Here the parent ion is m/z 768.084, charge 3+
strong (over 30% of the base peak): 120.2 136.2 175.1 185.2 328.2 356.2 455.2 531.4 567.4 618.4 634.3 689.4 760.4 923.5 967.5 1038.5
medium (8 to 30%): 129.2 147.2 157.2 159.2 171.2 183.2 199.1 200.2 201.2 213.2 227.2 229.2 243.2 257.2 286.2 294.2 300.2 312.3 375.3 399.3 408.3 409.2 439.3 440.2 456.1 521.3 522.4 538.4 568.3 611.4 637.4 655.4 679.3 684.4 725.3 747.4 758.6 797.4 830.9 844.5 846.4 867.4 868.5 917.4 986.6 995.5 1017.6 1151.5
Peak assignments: 175.1 y1 +R; 375.3 y3 +TV; 531.4 y5 +GV; 618.4 y6 +S; 689.4 y7 +A; 760.4 y8 +A; 923.5 y9 +Y; 1038.5 y10 +D; 1151.5 y11 +L; 967.5 y19²⁺; 129.2 b2 +AG; 655.4 b8; 328.2 b8²⁺; 439.3 b6-H2O; 538.4 b7-H2O; 637.4 b8-H2O; 567.4 b13-H2O²⁺; 229.2 a4 or b6²⁺; 136.2 immonium Y
Suggested sequence: AGAGLSVVNPLTALDYAASGVTVR 75% / AGAGVSIVNPLTALDYAASGVTVR 25%
More than one peptide fits the precursor and some of the fragments.

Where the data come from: Digested with trypsin. Analysis was carried out on Orbitrap Fusion Lumos. Expect fragment mass errors of up to 0.5 m/z.